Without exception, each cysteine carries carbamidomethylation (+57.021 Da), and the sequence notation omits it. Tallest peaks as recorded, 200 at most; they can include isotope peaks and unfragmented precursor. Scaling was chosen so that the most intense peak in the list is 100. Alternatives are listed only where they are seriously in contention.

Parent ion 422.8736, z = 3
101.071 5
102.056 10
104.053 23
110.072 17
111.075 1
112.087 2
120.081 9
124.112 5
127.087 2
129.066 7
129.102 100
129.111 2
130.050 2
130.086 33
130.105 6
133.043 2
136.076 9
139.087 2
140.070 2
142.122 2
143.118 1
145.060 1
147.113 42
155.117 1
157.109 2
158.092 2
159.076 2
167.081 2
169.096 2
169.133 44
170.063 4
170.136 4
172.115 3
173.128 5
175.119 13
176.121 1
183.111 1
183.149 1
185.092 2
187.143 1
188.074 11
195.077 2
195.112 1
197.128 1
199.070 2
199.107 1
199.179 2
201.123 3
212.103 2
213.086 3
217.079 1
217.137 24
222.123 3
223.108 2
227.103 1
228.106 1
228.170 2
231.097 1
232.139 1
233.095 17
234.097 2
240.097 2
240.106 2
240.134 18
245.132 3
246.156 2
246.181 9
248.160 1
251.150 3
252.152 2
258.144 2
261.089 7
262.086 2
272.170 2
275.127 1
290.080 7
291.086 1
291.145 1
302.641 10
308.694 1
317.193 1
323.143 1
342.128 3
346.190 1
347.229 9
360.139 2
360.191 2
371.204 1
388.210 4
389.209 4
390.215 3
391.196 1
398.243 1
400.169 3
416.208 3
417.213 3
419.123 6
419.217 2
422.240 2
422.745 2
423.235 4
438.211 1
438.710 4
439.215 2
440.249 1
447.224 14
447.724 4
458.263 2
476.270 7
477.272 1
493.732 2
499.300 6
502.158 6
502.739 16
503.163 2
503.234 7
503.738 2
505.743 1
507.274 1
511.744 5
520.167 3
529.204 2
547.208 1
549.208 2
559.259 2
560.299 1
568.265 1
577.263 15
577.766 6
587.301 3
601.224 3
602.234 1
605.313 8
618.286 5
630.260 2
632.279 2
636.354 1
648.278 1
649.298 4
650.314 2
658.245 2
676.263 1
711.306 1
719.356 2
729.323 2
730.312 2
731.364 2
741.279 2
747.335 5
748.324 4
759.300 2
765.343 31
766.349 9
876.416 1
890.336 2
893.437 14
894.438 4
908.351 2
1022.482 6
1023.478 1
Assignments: 147.113 y1 +K, 246.181 y2 +V, 347.229 y3 +T, 476.270 y4 +E, 605.313 y5 +E, 765.343 y6 +C, 893.437 y7 +K, 447.224 y7^2, 1022.482 y8 +E, 511.744 y8^2, 577.263 y9^2 +M, 245.132 b2 +IM, 129.102 y1-H2O, 130.086 y1-NH3, 228.170 y2-H2O, 458.263 y4-H2O, 587.301 y5-H2O, 747.335 y6-H2O, 748.324 y6-NH3, 876.416 y7-NH3, 438.710 y7-NH3^2, 502.739 y8-H2O^2, 503.234 y8-NH3^2, 323.143 b5-NH3^2, 217.137 a2, 342.128 int(EET-H2O), 360.139 int(EET), 419.123 int(CEE), 520.167 int(CEET), 102.056 E immonium, 104.053 M immonium, 133.043 C(cam) immonium, 439.215 y7-NH3^2 iso1, 447.724 y7^2 iso1, 477.272 y4 iso1, 503.738 y8-NH3^2 iso1, 577.766 y9^2 iso1, 766.349 y6 iso1, 894.438 y7 iso1, 1023.478 y8 iso1
Interpretation: IMEKCEETVK
Match probability: 0.99
Modifications: only the fixed ones; Precursor error: -0.5 ppm; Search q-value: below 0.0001; Stretches of unproven order: none

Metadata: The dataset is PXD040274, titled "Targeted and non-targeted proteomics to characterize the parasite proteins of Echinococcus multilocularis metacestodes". The sample originates from Echinococcus multilocularis. Experimental condition: material: metacestode vesicle tissue; method: nanoLC C18, Q Exactive, data-dependent label-free. The protein sample was treated with trypsin for digestion. The fragmentation method was HCD.